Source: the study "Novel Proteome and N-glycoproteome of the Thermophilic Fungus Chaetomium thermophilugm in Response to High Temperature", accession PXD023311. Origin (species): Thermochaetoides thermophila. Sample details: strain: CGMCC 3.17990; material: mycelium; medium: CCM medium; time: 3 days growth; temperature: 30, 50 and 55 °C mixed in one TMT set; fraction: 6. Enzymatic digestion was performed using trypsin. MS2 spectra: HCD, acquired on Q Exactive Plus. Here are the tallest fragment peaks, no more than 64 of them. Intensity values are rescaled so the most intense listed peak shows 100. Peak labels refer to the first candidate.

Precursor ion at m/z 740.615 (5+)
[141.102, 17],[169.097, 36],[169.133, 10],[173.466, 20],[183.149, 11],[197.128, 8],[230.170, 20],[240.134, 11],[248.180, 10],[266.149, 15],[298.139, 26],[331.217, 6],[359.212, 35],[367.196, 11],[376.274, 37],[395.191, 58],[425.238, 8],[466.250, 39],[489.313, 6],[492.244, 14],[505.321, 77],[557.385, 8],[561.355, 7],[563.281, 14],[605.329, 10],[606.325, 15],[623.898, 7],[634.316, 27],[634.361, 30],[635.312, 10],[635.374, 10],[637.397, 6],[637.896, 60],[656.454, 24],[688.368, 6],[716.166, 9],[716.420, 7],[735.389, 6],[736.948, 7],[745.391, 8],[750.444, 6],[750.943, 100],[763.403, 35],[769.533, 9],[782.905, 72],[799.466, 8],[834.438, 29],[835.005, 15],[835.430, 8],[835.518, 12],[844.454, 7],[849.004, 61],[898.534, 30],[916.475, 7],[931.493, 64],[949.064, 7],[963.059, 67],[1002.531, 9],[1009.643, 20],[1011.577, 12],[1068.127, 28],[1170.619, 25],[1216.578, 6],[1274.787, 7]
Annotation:
mz,ion
141.102,int(PA-CO)
169.097,int(PA)
169.133,int(PV-CO)
197.128,int(PV)
230.170,cleaved tag
240.134,int(PAA)
266.149,int(PPA)
298.139,int(APE)
331.217,a1
359.212,b1
376.274,y1
395.191,int(PAPE)
425.238,int(EPVV)
466.250,y6++
492.244,int(PPAPE)
505.321,y2
563.281,int(PPAEPA)
605.329,int(PLPPAE)
634.361,y3
635.374,int(PVVEPL)
637.896,b8++
745.391,y4-H2O
750.943,b10++
763.403,y4
782.905,y13++
799.466,b11++
834.438,y5
849.004,b12++
898.534,b13++
931.493,y6
963.059,b14++
1002.531,y7
1009.643,b5
1011.577,b15++
1068.127,b16++
1170.619,y9
1274.787,b8
Top hit: (+229.16)-EPPVK(+229.16)PPAPEPVVEPLPPAEPAAPAEEEK(+229.16)
ID confidence: high
Modifications: a TMT 6/10/11-plex tag on the N-terminus, a TMT 6/10/11-plex tag on K5 and a TMT 6/10/11-plex tag on K29 | Theoretical neutral mass: 3698.0427 Da | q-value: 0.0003 | From protein: RNA polymerase II degradation factor 1 (CTHT_0035110, G0S6P4) | Species: Chaetomium thermophilum | Order taken from the database: P2-K5, P6-A8, P9-E10, P17-E20, P21-A22